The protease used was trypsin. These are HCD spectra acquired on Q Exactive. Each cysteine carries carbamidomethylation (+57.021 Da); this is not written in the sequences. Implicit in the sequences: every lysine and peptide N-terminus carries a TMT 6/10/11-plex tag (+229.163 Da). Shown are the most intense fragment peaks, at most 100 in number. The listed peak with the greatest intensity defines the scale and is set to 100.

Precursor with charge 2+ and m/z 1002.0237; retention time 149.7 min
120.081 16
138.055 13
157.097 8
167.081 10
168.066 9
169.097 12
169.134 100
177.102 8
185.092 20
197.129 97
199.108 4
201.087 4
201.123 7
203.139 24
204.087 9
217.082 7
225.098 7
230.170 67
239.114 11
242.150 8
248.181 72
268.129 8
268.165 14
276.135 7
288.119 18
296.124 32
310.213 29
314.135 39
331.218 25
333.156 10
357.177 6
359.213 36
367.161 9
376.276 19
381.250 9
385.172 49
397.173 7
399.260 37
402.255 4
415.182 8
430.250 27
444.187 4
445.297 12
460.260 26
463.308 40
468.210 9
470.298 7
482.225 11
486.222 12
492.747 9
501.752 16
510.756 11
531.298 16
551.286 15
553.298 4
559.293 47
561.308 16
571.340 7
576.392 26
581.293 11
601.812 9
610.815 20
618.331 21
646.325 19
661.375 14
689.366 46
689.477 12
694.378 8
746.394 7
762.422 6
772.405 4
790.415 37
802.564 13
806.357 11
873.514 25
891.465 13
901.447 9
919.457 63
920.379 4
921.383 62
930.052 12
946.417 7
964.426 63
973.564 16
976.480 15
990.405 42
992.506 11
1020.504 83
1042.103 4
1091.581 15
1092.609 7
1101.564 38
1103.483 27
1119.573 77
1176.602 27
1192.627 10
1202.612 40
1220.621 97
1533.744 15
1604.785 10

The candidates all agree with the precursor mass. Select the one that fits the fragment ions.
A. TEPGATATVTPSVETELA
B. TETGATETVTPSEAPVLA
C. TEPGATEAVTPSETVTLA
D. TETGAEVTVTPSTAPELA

Best fit: B
For the b and y ions, the match counts are 3 for A, 15 for B, 3 for C and 6 for D.

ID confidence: 0.99
Fragment matches: y2+ 203.139, tag ion 230.170, internal-APV 268.165, internal-ETG 288.119, internal-PSE-H2O 296.124, internal-PVL 310.213, internal-PSE 314.135, b1+ 331.218, y4-H2O+ 381.250, internal-PSEA 385.172, y4+ 399.260, internal-TPSE 415.182, b2+ 460.260, y5+ 470.298, internal-PSEAP 482.225, b3+ 561.308, internal-PSEAPV 581.293, b4+ 618.331, a5+ 661.375, b5+ 689.366, a6+ 762.422, b6-H2O+ 772.405, b6+ 790.415, a7+ 891.465, b7-H2O+ 901.447, b7+ 919.457, a8+ 992.506, b8+ 1020.504, a9+ 1091.581, b9-H2O+ 1101.564, b9+ 1119.573, a10+ 1192.627, b10-H2O+ 1202.612, b10+ 1220.621, b13+ 1533.744, b14+ 1604.785